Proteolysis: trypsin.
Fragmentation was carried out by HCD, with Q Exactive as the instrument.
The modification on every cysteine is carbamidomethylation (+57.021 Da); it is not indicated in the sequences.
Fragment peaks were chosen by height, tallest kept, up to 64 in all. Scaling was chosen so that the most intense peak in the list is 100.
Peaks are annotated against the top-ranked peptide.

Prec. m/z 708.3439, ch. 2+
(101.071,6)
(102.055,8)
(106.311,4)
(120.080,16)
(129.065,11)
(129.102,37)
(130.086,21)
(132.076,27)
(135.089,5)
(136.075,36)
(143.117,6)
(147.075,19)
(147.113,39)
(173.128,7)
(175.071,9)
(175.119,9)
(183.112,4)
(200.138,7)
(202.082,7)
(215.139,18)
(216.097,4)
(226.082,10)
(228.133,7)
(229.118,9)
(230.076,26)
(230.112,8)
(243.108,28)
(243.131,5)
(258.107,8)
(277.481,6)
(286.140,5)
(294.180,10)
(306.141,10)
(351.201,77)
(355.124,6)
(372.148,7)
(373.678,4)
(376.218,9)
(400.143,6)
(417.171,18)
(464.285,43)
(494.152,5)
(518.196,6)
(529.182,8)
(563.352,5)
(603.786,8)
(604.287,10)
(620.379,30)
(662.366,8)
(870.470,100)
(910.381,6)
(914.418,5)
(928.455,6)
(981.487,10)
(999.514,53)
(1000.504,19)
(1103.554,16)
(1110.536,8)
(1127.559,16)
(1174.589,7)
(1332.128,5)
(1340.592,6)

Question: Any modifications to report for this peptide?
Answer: None to report.

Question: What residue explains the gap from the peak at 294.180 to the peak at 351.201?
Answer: The residue matching the gap of 57.021 is glycine (G), residue mass 57.021.

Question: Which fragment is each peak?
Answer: Q immonium 101.071, E immonium 102.055, F immonium 120.080, y1-H2O 129.102, y1-NH3 130.086, Y immonium 136.075, a2 147.075, y1 147.113, b2 175.071, internal SN 202.082, internal QE-CO 230.112, internal NQ 243.108, internal QE 258.107, y2 294.180, y3 351.201, internal NQE 372.148, b4-NH3 400.143, b4 417.171, y4 464.285, b5-NH3 529.182, y5 563.352, y6 620.379, y8 870.470, y9 999.514, y10-NH3 1110.536, y10 1127.559

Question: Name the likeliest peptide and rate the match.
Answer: SSNQEYSGVIGFK (almost certain)

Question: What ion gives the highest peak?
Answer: m/z 870.470 represents y8, namely the last 8 residues (YSGVIGFK), charge 1+.